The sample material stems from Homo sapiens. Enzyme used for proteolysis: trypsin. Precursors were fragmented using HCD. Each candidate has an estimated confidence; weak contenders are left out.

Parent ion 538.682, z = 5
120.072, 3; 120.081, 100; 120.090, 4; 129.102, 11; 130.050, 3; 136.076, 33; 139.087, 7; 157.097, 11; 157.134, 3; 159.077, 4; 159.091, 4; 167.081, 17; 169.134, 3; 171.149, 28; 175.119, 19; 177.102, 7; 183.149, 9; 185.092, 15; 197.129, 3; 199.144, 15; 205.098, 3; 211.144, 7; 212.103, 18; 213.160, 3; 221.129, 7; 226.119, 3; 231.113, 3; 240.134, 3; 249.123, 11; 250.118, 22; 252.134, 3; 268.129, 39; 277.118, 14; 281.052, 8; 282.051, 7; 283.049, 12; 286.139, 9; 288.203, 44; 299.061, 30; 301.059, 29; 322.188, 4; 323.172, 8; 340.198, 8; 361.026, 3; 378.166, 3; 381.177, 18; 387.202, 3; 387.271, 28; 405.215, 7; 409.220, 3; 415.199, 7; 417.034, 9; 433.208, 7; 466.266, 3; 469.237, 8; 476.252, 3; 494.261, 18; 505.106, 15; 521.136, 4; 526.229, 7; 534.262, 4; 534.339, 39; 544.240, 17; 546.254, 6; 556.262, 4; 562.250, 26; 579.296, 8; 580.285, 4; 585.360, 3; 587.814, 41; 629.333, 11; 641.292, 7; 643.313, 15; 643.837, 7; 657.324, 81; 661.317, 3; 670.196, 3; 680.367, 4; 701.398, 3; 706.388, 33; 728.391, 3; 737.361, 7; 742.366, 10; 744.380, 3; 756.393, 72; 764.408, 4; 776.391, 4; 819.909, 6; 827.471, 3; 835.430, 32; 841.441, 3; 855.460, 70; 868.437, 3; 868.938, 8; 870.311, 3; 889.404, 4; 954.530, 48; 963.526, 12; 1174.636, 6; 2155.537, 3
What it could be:
1) LPPGEYVVVPSTFEPNKEGDFVLR, 99%
Share of listed intensity explained: 77%; Protein match: Calpain-1 catalytic subunit (CAPN1, P07384)
Ion assignments: 120.08 -> immonium F | 136.08 -> immonium Y | 157.10 -> internal PS-CO | 167.08 -> internal PS-H2O | 169.13 -> internal VP-CO | 171.15 -> internal VV-CO | 175.12 -> y1+ | 183.15 -> a2+ | 185.09 -> internal PS | 197.13 -> internal VP | 199.14 -> internal VV | 211.14 -> b2+ | 212.10 -> internal PN | 213.16 -> internal VL | 221.13 -> internal TF-CO | 231.11 -> internal TF-H2O | 249.12 -> internal TF | 252.13 -> internal PPG | 268.13 -> internal PST-H2O | 277.12 -> internal FE | 286.14 -> internal PST | 288.20 -> y2+ | 340.20 -> internal PNK | 378.17 -> internal TFE | 381.18 -> internal PPGE | 387.27 -> y3+ | 433.21 -> internal PSTF | 466.27 -> a5+ | 469.24 -> internal EPNK | 476.25 -> b5-H2O+ | 494.26 -> b5+ | 534.34 -> y4+ | 544.24 -> internal PPGEY | 546.25 -> internal PGEYV | 562.25 -> internal PSTFE | 579.30 -> y15+++ | 587.81 -> y10++ | 629.33 -> a6+ | 641.29 -> internal PNKEGD | 643.31 -> internal PPGEYV | 657.32 -> b6+ | 706.39 -> y6+ | 756.39 -> b7+ | 776.39 -> y13++ | 819.91 -> y14++ | 827.47 -> a8+ | 835.43 -> y7+ | 855.46 -> b8+ | 868.44 -> y15++ | 954.53 -> b9+ | 963.53 -> y8+